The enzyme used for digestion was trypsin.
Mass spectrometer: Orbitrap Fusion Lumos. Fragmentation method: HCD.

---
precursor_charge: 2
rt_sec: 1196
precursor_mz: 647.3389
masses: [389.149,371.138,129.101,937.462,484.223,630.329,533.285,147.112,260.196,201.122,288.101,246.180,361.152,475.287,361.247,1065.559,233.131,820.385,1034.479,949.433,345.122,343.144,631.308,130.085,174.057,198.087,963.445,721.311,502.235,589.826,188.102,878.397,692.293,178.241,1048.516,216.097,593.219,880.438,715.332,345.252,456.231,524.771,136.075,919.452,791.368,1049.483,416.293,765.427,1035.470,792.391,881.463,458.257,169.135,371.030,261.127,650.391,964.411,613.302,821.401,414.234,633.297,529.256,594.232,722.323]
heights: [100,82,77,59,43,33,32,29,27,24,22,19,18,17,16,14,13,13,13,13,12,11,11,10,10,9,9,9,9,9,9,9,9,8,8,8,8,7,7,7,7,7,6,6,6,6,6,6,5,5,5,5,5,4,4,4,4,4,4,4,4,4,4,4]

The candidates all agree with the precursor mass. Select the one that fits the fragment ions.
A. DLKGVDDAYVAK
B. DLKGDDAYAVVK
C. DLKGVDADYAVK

The answer is B, DLKGDDAYAVVK. Matches among the b and y ions: 7 for A, 16 for B and 8 for C.

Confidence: firm
Peak identities: y1-18 = 129.101 | y1-17 = 130.085 | immonium Y = 136.075 | y1 = 147.112 | a2 = 201.122 | y2 = 246.180 | y3 = 345.252 | b4 = 414.234 | y4 = 416.293 | y10-17^2+ = 524.771 | b5 = 529.256 | y10^2+ = 533.285 | y11^2+ = 589.826 | y6 = 650.391 | b7 = 715.332 | y7 = 765.427 | b8 = 878.397 | y8 = 880.438 | y9-18 = 919.452 | y9 = 937.462 | b9 = 949.433 | y10-17 = 1048.516 | y10 = 1065.559